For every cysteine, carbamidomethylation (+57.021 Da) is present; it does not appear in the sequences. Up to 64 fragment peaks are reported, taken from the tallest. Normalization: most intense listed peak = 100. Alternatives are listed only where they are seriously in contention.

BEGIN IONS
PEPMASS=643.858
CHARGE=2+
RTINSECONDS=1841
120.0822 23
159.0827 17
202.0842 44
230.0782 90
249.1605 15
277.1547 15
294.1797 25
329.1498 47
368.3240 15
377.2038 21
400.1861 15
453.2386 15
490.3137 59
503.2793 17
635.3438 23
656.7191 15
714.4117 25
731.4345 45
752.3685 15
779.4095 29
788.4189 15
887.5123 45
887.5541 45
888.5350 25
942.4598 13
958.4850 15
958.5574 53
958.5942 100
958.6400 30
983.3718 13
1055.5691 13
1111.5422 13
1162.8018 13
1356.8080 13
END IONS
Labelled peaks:
y2 294.1797
y4 490.3137
y6 731.4345
y8 887.5541
y9 958.5574
b2 230.0782
b3 329.1498
b4 400.1861
y2-NH3 277.1547
y6-NH3 714.4117
b8-H2O 779.4095
a2 202.0842
parent-NH3++ 635.3438
imm F 120.0822
Assignment: DNVAGVQLPVFK (prob. 99%)
Modified residues: none
Elemental formula: C59H95N15O17
Bond coverage: 6 of 11
Order not fixed by the main ion series: D1-N2, G5-V6, Q7-L8, P9-V10, F11-K12

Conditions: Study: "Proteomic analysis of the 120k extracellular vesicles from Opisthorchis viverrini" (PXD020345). Taxon: Opisthorchis viverrini. Recorded for this sample: material: 120k extracellular vesicles from adult worm excretory/secretory products; medium: RPMI 1640 with 1% glucose; extract: intravesicular cargo proteins (sonication release); fraction: gel slice 4. Protease for the digest: trypsin. Instrument used: TripleTOF 6600.